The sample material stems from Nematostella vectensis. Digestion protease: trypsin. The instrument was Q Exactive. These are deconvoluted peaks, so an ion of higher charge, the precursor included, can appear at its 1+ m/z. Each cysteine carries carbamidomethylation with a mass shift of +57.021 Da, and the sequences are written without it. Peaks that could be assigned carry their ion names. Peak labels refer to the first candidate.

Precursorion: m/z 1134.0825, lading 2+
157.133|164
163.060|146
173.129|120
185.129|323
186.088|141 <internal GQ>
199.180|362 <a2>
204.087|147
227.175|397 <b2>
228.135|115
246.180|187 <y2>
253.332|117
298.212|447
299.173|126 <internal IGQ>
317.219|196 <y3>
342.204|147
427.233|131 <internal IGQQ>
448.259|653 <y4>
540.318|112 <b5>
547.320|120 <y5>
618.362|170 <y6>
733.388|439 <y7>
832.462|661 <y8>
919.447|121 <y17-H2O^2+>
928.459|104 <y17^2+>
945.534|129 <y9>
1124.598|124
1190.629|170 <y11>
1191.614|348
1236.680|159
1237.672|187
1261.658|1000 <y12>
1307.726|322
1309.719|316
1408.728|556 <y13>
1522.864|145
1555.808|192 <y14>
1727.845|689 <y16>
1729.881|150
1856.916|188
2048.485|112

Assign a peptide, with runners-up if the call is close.
LIGQQGDFFANMIVDAVMAVK
Estimated probability: 99%

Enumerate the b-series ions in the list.
b2 and b5.

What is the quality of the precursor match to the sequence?
Computed m/z 1134.0818, giving +0.6 ppm error.

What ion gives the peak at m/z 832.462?
m/z 832.462 represents y8, namely the last 8 residues (VDAVMAVK), charge 1+.